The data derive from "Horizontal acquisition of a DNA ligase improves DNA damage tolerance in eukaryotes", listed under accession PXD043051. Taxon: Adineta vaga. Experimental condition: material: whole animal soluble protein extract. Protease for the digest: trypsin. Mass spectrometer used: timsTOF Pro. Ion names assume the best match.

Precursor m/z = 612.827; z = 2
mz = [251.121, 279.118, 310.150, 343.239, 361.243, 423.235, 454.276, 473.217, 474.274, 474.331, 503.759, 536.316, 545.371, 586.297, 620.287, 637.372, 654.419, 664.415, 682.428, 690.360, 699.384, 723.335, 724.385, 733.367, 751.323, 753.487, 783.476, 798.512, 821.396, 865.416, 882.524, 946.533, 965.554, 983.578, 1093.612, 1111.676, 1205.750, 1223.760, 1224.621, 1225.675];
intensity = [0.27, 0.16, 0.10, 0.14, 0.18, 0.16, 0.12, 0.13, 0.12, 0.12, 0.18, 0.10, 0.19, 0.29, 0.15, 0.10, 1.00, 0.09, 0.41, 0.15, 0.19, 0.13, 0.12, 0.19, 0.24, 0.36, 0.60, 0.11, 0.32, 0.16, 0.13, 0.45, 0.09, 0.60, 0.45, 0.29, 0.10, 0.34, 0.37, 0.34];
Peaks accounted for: 361.24 [y(3)], 474.33 [y(4)], 545.37 [y(5)], 682.43 [y(6)], 783.48 [y(7)], 946.53 [y(8)], 1093.61 [y(9)], 279.12 [b(2)], 751.32 [b(6)], 343.24 [y(3)-H2O], 664.42 [y(6)-H2O], 251.12 [a(2)], 723.34 [a(6)], 310.15 [internal-THA], 423.24 [internal-THAI], 473.22 [internal-YTHA]
Match: MFYTHAILTK
P(correct): 99%
Mods: none
Intensity explained: 39%
Backbone bonds with an ion: 7 of 9
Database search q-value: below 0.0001
Order not fixed by the main ion series: L8-K10
Apparently also in the isolation window: LKTEVPPSLIK, 2+, precursor 612.88. Ions: 654.42 [y(6)], 753.49 [y(7)], 983.58 [y(9)], 1111.68 [y(10)]